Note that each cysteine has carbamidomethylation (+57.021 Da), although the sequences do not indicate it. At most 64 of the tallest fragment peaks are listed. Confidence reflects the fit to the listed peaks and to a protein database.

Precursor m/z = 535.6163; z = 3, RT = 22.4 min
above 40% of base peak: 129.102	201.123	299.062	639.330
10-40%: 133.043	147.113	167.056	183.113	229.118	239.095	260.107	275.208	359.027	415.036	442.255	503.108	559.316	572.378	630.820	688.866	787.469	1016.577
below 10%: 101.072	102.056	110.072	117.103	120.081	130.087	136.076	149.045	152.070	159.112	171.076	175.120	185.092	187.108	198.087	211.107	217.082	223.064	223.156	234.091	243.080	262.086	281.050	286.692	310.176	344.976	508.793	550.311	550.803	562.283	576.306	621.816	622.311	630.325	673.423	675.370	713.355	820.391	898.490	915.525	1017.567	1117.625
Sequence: EVVCTTQNTPTVKK (99%)
Molecular formula: C67H117N19O24S
Precursor mass error: +1.9 ppm
Explained intensity: 50%
Cleavages seen: 10 of 13
Protein: RecQ-like DNA helicase BLM (BLM, P54132)
Residues: 117-130
Protein's organism: Homo sapiens
Residues whose order the peaks leave open: E1-V2, P10-V12
Fragment ions: y11²⁺ = 639.330 | a2 = 201.123 | y1-H2O = 129.102 | y5 = 572.378 | y10²⁺ = 559.316 | y12²⁺ = 688.866 | y1 = 147.113 | y7 = 787.469 | b2 = 229.118 | imm C(cam) = 133.043 | int. VC = 260.107 | y11-NH3²⁺ = 630.820 | y9 = 1016.577 | y2 = 275.208 | a1 = 102.056 | b2-H2O = 211.107 | y10 = 1117.625 | y1-NH3 = 130.087 | y11-H2O²⁺ = 630.325 | y8 = 915.525 | y9²⁺ = 508.793 | int. CT = 262.086 | y10-H2O²⁺ = 550.311 | imm Q = 101.072 | y6 = 673.423 | b3-H2O = 310.176 | int. CT-CO = 234.091 | y10-NH3²⁺ = 550.803 | y5²⁺ = 286.692

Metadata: Sample species: Homo sapiens. The sample: strain: HEK293T; medium: DMEM with 10% fetal calf serum and 2 mM glutamine; method: Q Exactive, HCD, label-free. Proteins were digested with trypsin. Fragmentation = HCD.